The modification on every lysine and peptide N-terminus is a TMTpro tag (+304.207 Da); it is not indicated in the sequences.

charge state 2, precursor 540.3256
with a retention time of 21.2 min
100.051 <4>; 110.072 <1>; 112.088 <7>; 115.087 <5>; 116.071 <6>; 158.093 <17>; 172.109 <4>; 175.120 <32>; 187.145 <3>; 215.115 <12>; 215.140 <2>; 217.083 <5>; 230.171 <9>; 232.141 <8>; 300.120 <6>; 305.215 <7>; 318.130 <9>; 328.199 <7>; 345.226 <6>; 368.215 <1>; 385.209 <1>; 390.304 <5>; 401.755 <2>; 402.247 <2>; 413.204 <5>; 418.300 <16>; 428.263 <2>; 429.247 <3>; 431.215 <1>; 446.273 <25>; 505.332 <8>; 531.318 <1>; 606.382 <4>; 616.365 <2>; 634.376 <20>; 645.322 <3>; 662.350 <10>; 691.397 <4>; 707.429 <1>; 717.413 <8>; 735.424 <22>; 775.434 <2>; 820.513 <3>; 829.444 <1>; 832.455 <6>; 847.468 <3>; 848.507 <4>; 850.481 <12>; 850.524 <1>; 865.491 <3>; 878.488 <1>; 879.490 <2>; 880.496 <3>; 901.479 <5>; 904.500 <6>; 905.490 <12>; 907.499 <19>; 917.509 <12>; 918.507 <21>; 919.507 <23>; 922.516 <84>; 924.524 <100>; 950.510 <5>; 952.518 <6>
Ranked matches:
#1 LSETLGR (99%)
Modified residues: only the fixed ones; Chemical formula: C40[13C]7H83N11[15N]2O15; Calculated mass: 1078.6307 Da; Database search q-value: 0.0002; Taxon: Mus musculus; Neutral mass: 1078.637 Da; Order taken from the database: none
Labelled peaks:
| m/z | ion |
|---|---|
| 112.088 | immonium R-NH3 |
| 158.093 | y1-NH3 |
| 175.120 | y1 |
| 215.115 | y2-NH3 |
| 232.141 | y2 |
| 300.120 | internal-SET-H2O |
| 305.215 | tag ion |
| 318.130 | internal-SET |
| 328.199 | y3-NH3 |
| 345.226 | y3 |
| 390.304 | a1 |
| 418.300 | b1 |
| 428.263 | y4-H2O |
| 429.247 | y4-NH3 |
| 431.215 | internal-SETL |
| 446.273 | y4 |
| 505.332 | b2 |
| 531.318 | p-H2O(2+) |
| 606.382 | a3 |
| 616.365 | b3-H2O |
| 634.376 | b3 |
| 645.322 | y6-NH3 |
| 662.350 | y6 |
| 707.429 | a4 |
| 717.413 | b4-H2O |
| 735.424 | b4 |
| 820.513 | a5 |
| 848.507 | b5 |

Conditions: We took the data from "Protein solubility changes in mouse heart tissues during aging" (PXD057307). The material is from Mus musculus. The sample: material: heart tissue; fraction: 31. Digestion was done with trypsin. Run on Q Exactive HF, fragmented with HCD.